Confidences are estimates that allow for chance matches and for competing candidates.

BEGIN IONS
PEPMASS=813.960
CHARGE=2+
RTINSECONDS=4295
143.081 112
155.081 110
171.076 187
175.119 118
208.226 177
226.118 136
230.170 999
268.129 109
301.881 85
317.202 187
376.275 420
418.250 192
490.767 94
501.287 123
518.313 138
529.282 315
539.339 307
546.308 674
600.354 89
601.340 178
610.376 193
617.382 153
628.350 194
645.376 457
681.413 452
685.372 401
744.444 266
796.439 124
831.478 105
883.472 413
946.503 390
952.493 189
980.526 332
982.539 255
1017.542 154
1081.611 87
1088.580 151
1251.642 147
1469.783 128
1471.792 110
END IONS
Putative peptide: [+229.1629]-STQVVSDAAYK[+229.1629], very strong
Modifications: a TMT 6/10/11-plex tag on the N-terminus and a TMT 6/10/11-plex tag on K11
Share of listed intensity explained: 73%
Bond coverage: 10 of 10
Source protein: LIM zinc-binding domain-containing Nebulette (Nebl, Q9DC07)
Neutral mass: 1625.905 Da
Order taken from the database: none
Peak identities:
230.170 → cleaved tag
546.308 → b3
645.376 → b4
681.413 → y4
376.275 → y1
883.472 → y6
946.503 → b7
529.282 → b3-NH3
539.339 → y2
744.444 → b5
982.539 → y7
628.350 → b4-NH3
610.376 → y3
418.250 → b2
317.202 → b1
1017.542 → b8
617.382 → a4
1088.580 → b9
1251.642 → b10
518.313 → a3
796.439 → y5
143.081 → internal-AA
831.478 → b6
1081.611 → y8

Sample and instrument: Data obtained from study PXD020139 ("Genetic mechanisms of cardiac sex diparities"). The sample was prepared from Mus musculus. Sample conditions: material: heart; mixed conditions: sexes and strains or genotypes in one TMT set; fraction: 3. Proteins were proteolysed with trypsin. Spectra from Q Exactive HF, fragmentation method HCD.